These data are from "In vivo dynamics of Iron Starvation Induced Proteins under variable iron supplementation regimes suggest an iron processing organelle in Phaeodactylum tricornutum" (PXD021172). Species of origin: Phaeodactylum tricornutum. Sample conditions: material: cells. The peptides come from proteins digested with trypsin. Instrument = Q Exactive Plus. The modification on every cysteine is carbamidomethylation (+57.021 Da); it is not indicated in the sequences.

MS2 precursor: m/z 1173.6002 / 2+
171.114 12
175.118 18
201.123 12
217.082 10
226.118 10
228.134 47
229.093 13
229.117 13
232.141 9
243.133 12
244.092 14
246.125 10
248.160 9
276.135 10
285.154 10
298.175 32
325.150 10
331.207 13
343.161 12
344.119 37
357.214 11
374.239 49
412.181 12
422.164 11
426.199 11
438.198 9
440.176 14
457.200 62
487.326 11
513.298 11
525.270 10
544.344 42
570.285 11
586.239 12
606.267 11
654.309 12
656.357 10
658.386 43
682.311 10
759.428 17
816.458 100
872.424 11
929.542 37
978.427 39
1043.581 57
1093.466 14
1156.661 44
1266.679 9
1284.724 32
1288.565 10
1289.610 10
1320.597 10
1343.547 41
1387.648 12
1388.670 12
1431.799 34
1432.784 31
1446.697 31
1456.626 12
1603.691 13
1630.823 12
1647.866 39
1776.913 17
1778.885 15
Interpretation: LNNDLESEFQLNLGTNGINLK, firm
Modified residues: none
Formula: C101H164N28O36
Mass error: -0.2 ppm
Intensity explained: 64%
Source protein: NADH dehydrogenase subunit 11 (nad11-b, F1DGQ3)
Position in protein: 153-173
Species: Phaeodactylum tricornutum
Neutral mass: 2345.186 Da
Fragment matches: {"171.114": "internal LG", "201.123": "internal DL-28", "217.082": "internal ES", "228.134": "b2", "229.093": "internal NN", "229.117": "internal DL", "243.133": "internal LE", "276.135": "internal FQ", "285.154": "internal NLG", "325.150": "b3-17", "343.161": "internal NDL", "344.119": "internal NND", "357.214": "y3-17", "374.239": "y3", "440.176": "b4-17", "457.200": "b4", "487.326": "y4", "513.298": "y10-18(2+)", "544.344": "y5", "570.285": "b5", "658.386": "y6", "682.311": "b6-17", "759.428": "y7", "816.458": "y8", "929.542": "y9", "1043.581": "y10", "1156.661": "y11", "1284.724": "y12", "1431.799": "y13", "1630.823": "y15-17", "1647.866": "y15", "1776.913": "y16"}